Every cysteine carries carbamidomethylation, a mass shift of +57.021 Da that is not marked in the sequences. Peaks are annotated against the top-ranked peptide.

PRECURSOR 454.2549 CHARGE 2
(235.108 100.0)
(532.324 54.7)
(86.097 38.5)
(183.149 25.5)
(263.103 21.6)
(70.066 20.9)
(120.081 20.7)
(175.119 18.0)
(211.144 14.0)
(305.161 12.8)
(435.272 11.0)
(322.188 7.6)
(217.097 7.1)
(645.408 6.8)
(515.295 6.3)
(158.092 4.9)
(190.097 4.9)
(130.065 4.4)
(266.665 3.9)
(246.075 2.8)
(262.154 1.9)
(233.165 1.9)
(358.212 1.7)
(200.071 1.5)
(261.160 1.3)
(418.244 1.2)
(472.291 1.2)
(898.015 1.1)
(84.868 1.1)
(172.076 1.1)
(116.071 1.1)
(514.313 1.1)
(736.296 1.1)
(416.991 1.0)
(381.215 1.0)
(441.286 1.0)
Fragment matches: [(175.119, "y1"), (322.188, "y2"), (435.272, "y3"), (532.324, "y4"), (266.665, "y4^2"), (645.408, "y5"), (263.103, "b2"), (158.092, "y1-17"), (305.161, "y2-17"), (418.244, "y3-17"), (514.313, "y4-18"), (515.295, "y4-17"), (235.108, "a2"), (183.149, "internal LP-28"), (211.144, "internal LP"), (233.165, "internal FL-28"), (261.160, "internal FL"), (358.212, "internal FLP"), (70.066, "immonium P"), (86.097, "immonium L/I"), (120.081, "immonium F")]
Peptide candidates:
  DFLPIFR (secure, 99%)
Mods: none; Monoisotopic mass: 906.4963 Da; Precursor error: -1.2 ppm; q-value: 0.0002; Species: Saccharomyces cerevisiae; Precursor neutral mass: 906.495 Da; Order taken from the database: D1-F2

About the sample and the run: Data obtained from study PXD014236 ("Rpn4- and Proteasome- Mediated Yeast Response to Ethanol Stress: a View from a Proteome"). Taxonomy: Saccharomyces cerevisiae. Baker's yeast strains (wild type, RPN4 deletion, and reduced-proteasome PRE1 promoter mutant) were exposed briefly to ethanol. The proteomes were compared to see how the ubiquitin-proteasome system and Rpn4 shape the ethanol stress response. enzyme=trypsin. For these measurements the instrument was Q Exactive HF.